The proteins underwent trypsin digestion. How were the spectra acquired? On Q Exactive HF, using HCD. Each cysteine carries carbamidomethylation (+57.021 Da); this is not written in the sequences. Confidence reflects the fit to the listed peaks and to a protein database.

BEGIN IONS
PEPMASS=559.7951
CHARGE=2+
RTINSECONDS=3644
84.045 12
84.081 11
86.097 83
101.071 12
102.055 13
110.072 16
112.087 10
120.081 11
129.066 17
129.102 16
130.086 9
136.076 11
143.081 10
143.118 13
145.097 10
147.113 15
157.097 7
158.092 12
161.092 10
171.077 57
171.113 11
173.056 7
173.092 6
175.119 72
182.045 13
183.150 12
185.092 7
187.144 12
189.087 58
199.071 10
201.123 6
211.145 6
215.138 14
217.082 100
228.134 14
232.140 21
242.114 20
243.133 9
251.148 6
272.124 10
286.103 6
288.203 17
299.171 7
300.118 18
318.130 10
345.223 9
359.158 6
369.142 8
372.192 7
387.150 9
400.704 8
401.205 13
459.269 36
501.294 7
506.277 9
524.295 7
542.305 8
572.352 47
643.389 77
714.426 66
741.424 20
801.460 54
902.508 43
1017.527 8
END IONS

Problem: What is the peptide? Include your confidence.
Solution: TDTSAALNIGR
Estimated probability: 99%
Not ruled out: none

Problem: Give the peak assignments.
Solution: 86.097 imm L/I, 112.087 imm R-NH3, 143.081 internal AA, 143.118 internal IG-CO, 158.092 y1-NH3, 171.113 internal IG, 175.119 y1, 189.087 a2, 199.071 b2-H2O, 217.082 b2, 228.134 internal LN, 232.140 y2, 299.171 internal ALN, 300.118 b3-H2O, 318.130 b3, 345.223 y3, 387.150 b4-H2O, 459.269 y4, 572.352 y5, 643.389 y6, 714.426 y7, 801.460 y8, 902.508 y9, 1017.527 y10

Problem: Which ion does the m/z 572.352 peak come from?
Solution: The m/z 572.352 peak is y5, meaning the last 5 residues (LNIGR), charge 1+.

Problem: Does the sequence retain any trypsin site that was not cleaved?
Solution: The peptide contains none.